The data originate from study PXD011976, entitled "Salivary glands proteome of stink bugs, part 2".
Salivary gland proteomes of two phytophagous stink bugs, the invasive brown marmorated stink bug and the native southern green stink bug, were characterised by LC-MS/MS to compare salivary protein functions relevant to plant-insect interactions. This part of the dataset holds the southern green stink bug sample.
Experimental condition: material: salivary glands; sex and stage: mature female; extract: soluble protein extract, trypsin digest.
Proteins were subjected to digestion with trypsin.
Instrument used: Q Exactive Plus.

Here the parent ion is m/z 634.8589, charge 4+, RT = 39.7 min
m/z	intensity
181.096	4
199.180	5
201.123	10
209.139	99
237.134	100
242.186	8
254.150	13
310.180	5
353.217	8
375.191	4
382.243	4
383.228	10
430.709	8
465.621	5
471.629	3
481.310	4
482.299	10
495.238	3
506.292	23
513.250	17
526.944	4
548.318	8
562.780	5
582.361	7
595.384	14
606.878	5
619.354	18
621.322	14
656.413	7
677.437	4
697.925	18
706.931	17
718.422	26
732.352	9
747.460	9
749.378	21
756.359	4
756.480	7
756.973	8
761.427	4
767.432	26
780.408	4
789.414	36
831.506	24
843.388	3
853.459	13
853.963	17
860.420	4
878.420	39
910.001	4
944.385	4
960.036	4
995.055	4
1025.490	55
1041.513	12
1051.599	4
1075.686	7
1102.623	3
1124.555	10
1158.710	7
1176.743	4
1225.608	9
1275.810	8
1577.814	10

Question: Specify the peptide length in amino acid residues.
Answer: It has 24 residues.

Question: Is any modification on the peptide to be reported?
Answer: None to report.

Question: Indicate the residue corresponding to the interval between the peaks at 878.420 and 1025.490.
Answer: With a residue mass of 147.068, phenylalanine (F) matches the gap of 147.070.

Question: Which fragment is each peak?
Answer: 506.292 -> y5 | 621.322 -> y6 +D | 749.378 -> y7 +Q | 375.191 -> y7++ | 878.420 -> y8 +E | 1025.490 -> y9 +F | 513.250 -> y9++ | 1124.555 -> y10 +V | 562.780 -> y10++ | 1225.608 -> y11 +T | 1577.814 -> y15 | 789.414 -> y15++ | 853.459 -> y16++ +K | 910.001 -> y17++ +L | 995.055 -> y19++ +AV | 1051.599 -> y20++ +L | 767.432 -> y22+++ +PT | 237.134 -> b2 +HV | 548.318 -> b5 +PTL | 619.354 -> b6 +A | 310.180 -> b6++ | 718.422 -> b7 +V | 831.506 -> b8 +L | 606.878 -> b12++ | 656.413 -> b13++ +V | 706.931 -> b14++ +T | 471.629 -> b14+++ | 756.480 -> b15++ +V | 732.352 -> y7-NH3 | 860.420 -> y8-H2O | 430.709 -> y8-H2O++ | 780.408 -> y15-H2O++ | 697.925 -> b14-H2O++ | 747.460 -> b15-H2O++ | 209.139 -> a2 | 201.123 -> int VT | 242.186 -> int LK | 254.150 -> int PGV | 353.217 -> int PGVV | 382.243 -> int KPGV | 383.228 -> int PTLA | 482.299 -> int PTLAV | 595.384 -> int PTLAVL | 853.963 -> y16++ isotope

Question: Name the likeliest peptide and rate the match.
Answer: HVPTLAVLKPGVVTVFEQDGSSKK
How sure: very high
Lower-ranked matches: n/a

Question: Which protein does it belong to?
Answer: F-ATPase delta subunit (NEZAVI_LOCUS3128, A0A9P0E967), residues 66 to 89.